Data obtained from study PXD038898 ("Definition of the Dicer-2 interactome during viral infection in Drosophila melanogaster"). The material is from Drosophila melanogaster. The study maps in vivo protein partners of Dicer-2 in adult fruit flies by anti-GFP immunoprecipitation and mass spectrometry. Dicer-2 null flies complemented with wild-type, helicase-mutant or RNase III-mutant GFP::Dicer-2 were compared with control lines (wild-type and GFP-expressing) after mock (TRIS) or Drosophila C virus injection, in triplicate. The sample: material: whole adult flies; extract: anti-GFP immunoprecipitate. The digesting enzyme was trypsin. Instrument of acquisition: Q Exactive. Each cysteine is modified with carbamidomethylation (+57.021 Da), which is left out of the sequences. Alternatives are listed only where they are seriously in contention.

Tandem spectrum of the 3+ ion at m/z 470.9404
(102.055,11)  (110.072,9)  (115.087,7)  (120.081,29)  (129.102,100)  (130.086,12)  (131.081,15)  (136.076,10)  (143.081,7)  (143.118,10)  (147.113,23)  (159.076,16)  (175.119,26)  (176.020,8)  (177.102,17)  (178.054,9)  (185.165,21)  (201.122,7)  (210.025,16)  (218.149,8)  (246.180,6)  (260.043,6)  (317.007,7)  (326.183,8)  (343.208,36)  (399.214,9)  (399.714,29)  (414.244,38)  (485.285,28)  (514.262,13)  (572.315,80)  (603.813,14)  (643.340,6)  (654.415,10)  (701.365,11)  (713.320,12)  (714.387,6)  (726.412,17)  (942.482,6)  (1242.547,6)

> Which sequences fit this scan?
IVKQEAGISAAPAR, very strong

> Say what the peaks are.
102.055: immonium E
175.119: y1+
185.165: a2+
326.183: y3-NH3+
343.208: y3+
414.244: y4+
485.285: y5+
572.315: y6+
726.412: b7+

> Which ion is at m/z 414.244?
The identity of the m/z 414.244 peak is y4+: the last 4 residues (APAR), charge 1+.